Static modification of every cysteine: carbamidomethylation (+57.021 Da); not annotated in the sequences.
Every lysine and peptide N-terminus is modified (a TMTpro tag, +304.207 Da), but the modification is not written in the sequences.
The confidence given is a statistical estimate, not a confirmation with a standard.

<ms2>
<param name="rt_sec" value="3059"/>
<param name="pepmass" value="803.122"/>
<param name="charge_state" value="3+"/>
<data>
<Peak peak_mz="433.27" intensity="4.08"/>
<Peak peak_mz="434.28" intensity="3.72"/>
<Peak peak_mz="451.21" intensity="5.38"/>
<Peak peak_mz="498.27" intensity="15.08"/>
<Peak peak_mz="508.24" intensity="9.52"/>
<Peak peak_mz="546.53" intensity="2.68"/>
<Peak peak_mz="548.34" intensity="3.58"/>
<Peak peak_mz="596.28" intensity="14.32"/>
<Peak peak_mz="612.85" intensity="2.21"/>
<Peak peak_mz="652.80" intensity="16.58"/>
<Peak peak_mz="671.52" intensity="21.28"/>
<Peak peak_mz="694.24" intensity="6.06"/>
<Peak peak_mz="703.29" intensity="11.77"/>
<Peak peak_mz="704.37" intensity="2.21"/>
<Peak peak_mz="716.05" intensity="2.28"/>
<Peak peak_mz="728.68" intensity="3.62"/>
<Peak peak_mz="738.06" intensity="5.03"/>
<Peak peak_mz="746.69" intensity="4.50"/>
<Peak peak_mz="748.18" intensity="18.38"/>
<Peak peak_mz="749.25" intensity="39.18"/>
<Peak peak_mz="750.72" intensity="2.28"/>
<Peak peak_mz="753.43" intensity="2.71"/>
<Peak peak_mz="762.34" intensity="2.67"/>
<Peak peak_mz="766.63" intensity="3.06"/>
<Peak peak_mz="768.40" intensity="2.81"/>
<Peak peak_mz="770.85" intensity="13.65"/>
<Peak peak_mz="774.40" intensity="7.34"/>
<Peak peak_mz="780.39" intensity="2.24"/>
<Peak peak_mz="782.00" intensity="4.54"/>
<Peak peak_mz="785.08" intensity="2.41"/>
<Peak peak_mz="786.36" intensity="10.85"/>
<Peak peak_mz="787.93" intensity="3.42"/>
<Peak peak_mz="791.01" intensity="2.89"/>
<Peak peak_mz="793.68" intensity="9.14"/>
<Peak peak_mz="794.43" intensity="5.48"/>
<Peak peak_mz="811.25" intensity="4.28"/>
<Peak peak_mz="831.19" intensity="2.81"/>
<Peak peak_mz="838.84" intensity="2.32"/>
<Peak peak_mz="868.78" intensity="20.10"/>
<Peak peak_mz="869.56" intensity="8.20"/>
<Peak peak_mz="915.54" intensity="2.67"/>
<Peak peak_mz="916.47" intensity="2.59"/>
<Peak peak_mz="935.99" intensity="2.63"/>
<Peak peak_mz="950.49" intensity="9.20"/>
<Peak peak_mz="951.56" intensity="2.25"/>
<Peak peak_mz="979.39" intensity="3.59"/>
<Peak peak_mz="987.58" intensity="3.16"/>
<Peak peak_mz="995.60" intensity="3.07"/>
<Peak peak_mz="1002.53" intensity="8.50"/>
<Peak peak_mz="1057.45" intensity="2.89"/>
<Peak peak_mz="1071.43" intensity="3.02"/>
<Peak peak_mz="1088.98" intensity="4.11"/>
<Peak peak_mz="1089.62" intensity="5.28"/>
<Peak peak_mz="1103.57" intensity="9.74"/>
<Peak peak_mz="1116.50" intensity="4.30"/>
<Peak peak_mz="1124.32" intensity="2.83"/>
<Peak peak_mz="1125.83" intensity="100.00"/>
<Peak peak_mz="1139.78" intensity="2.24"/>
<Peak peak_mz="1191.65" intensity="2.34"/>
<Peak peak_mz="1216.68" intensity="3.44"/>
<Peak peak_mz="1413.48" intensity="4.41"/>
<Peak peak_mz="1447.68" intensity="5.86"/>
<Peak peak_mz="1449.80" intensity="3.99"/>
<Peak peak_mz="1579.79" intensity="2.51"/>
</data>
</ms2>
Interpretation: EKEPVLTSEDYGK (very high)
Modified residues: only the fixed ones
Elemental formula: C89[13C]21H178N18[15N]6O34
Share of listed intensity explained: 35%
Cleavages seen: 10 of 12
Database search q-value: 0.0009
Species: Homo sapiens
Neutral mass: 2406.344 Da
Order not fixed by the main ion series: K2-E3, P4-V5
Fragment matches:
671.52: y3
868.78: b10++
652.80: b6++
498.27: b3++
596.28: b5++
703.29: b7++
786.36: y4
1103.57: y7
508.24: y2
950.49: b11++
1002.53: y6
451.21: y1
433.27: y1-H2O
1216.68: y8
987.58: y12++
995.60: b3
768.40: y4-H2O
915.54: y5
1191.65: b5

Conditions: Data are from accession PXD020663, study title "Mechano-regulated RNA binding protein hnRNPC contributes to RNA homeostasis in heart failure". The analysed material came from Homo sapiens. The study asks how extracellular matrix remodelling in heart failure changes the RNA-binding protein hnRNPC, its localisation to the sarcomeric Z-disk, and alternative splicing. The proteomics part uses hnRNPC immunoprecipitation and TMT-labelled quantitative proteomics. Proteins were cut into peptides with trypsin. Fragmentation by CID; spectra measured on Orbitrap Fusion Lumos. Fragments were measured at unit resolution, so match them within 0.5 m/z.